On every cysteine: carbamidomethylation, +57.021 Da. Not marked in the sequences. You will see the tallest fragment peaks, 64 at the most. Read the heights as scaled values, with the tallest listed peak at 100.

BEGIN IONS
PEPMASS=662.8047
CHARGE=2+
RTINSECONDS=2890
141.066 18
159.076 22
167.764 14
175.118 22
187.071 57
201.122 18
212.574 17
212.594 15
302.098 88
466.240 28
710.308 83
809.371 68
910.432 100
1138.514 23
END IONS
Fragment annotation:
| m/z | ion |
|---|---|
| 175.118 | y(1) |
| 466.240 | y(3) |
| 710.308 | y(5) |
| 809.371 | y(6) |
| 910.432 | y(7) |
| 187.071 | b(2) |
| 302.098 | b(3) |
| 159.076 | a(2) |
| 201.122 | internal TV |
Putative peptide: GEDLTVEDYQR
Conf.: confident
Other possibilities: none in contention
Mods: none
Chemical formula: C55H85N15O23
Theoretical neutral mass: 1323.5943 Da
Precursor mass error: +0.4 ppm
Matched intensity: 85%
Bonds covered: 7 of 10
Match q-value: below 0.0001

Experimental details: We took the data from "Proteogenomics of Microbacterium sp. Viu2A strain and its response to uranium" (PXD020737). Organism of origin: Microbacterium sp. Recorded for this sample: strain: Viu2A. Protein digestion was performed with trypsin. Data acquired on Q Exactive HF.